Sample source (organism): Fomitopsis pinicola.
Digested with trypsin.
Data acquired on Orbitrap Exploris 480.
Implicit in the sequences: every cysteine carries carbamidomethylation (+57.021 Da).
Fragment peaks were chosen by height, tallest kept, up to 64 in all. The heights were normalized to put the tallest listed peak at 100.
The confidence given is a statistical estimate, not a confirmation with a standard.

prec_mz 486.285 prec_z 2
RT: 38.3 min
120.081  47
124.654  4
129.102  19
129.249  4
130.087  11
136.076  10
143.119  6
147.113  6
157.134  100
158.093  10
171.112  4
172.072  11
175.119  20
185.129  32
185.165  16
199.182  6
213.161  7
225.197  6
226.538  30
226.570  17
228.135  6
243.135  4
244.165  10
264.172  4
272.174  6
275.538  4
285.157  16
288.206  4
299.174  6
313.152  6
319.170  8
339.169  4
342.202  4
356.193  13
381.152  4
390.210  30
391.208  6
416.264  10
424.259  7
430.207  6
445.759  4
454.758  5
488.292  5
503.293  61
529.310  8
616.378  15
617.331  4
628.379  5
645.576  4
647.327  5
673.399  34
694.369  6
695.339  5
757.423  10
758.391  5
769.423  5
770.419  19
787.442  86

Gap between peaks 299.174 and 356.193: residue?
The gap comes to 57.019. The residue that fits is glycine (G), residue mass 57.021.

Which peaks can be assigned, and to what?
175.119 -> y1, 319.170 -> y3, 390.210 -> y4, 503.293 -> y5, 616.378 -> y6, 673.399 -> y7, 787.442 -> y8, 185.129 -> b2, 299.174 -> b3, 356.193 -> b4, 158.093 -> y1-NH3, 770.419 -> y8-NH3, 339.169 -> b4-NH3, 157.134 -> a2, 143.119 -> internal GL-CO, 171.112 -> internal GL, 172.072 -> internal NG, 228.135 -> internal IN, 285.157 -> internal ING

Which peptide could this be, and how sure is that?
AINGLLASGR (confidence 0.99)

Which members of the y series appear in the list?
y1, y3, y4, y5, y6, y7 and y8.